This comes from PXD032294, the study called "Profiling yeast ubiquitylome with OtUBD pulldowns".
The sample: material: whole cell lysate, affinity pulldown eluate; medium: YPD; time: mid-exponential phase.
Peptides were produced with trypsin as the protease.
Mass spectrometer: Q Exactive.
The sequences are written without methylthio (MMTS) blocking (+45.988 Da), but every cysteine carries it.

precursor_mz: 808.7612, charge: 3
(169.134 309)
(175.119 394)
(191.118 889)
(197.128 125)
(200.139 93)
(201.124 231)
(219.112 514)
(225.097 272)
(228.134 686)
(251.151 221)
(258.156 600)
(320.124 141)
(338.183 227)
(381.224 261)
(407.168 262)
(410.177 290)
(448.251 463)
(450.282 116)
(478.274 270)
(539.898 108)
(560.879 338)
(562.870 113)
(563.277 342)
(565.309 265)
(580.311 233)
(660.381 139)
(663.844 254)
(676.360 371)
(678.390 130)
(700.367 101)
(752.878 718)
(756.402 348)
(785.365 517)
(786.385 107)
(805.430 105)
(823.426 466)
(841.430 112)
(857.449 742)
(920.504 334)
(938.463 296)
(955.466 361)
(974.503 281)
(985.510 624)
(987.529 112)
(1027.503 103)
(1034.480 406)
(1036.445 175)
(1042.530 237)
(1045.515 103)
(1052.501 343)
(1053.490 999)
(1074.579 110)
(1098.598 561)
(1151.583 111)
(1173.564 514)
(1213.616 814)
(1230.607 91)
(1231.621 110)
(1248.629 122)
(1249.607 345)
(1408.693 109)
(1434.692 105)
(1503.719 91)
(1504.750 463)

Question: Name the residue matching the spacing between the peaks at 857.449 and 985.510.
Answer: With a residue mass of 128.059, glutamine (Q) matches the gap of 128.061.

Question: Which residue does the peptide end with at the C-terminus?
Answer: That is arginine (R).

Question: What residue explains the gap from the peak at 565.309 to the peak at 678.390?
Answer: Observed difference: 113.081. Matching residue: leucine or isoleucine (L/I). Residue mass: 113.084.

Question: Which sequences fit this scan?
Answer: LNIHSIIEPGHDLQTSYAFIR (confident)

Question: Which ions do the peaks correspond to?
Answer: 1213.616 (y10), 857.449 (y7), 752.878 (y13²⁺), 228.134 (b2), 985.510 (y8), 1098.598 (y9), 1504.750 (y13), 175.119 (y1), 756.402 (y6), 478.274 (b4), 565.309 (b5), 407.168 (int PGHD), 663.844 (b12²⁺), 1042.530 (y18²⁺), 338.183 (int IHS), 660.381 (b6-H2O), 678.390 (b6), 450.282 (a4), 1074.579 (b10), 200.139 (a2)

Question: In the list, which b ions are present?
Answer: b2, b4, b5, b6, b10 and b12.

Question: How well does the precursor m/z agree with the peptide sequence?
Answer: The theoretical value, m/z 808.7605, yields a relative error of +0.8 ppm.

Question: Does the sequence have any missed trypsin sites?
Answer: No site was missed.

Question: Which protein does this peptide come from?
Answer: Increased sodium tolerance protein 2 (IST2, P38250), residues 34 to 54.